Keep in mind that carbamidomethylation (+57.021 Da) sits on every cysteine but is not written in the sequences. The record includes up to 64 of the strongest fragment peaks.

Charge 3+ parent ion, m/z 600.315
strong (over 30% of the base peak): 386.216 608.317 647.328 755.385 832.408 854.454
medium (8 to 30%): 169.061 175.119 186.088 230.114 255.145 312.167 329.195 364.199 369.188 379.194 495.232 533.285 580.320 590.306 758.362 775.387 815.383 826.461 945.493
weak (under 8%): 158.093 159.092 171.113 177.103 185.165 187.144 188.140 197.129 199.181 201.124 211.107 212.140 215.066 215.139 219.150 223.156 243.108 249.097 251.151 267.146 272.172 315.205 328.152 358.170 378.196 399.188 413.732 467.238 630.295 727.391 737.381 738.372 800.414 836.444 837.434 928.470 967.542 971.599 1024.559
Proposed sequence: TQQHIFVLGQGGFGGPR
Estimated probability: 99%
Mods: none | Explained intensity: 82% | Protein match: Peroxisomal multifunctional enzyme type 2 (101745499, A0A8R2AN00) | Species: Bombyx mori | Measured neutral mass: 1797.923 Da | Order taken from the database: T1-Q2
Assignments: y1 +R = 175.12 | y2 +P = 272.17 | y3 +G = 329.20 | y4 +G = 386.22 | y5 +F = 533.29 | y5 2+ = 267.15 | y6 +G = 590.31 | y7 +G = 647.33 | y8 +Q = 775.39 | y9 +G = 832.41 | y10 +L = 945.49 | b2 +TQ = 230.11 | b3 +Q = 358.17 | b4 +H = 495.23 | b5 +I = 608.32 | b6 +F = 755.39 | b6 2+ = 378.20 | b7 +V = 854.45 | b8 +L = 967.54 | b9 +G = 1024.56 | y1-NH3 = 158.09 | y2-NH3 = 255.15 | y3-NH3 = 312.17 | y4-NH3 = 369.19 | y7-NH3 = 630.30 | y8-NH3 = 758.36 | y9-NH3 = 815.38 | y10-NH3 = 928.47 | b6-H2O = 737.38 | b7-H2O = 836.44 | b7-NH3 = 837.43 | a4 = 467.24 | a5 = 580.32 | a6 = 727.39 | a7 = 826.46 | int. LG = 171.11 | int. GQ = 186.09 | int. HI-CO = 223.16 | int. GQG = 243.11 | int. HI = 251.15

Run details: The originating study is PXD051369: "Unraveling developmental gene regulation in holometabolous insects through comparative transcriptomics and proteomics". Sampled organism(s): Bombyx mori. Experimental condition: material: whole animal; time: egg, freshly laid (white); stage: egg. Proteins were subjected to digestion with trypsin. The peptide ions were fragmented by HCD; the mass spectrometer was Orbitrap Exploris 480.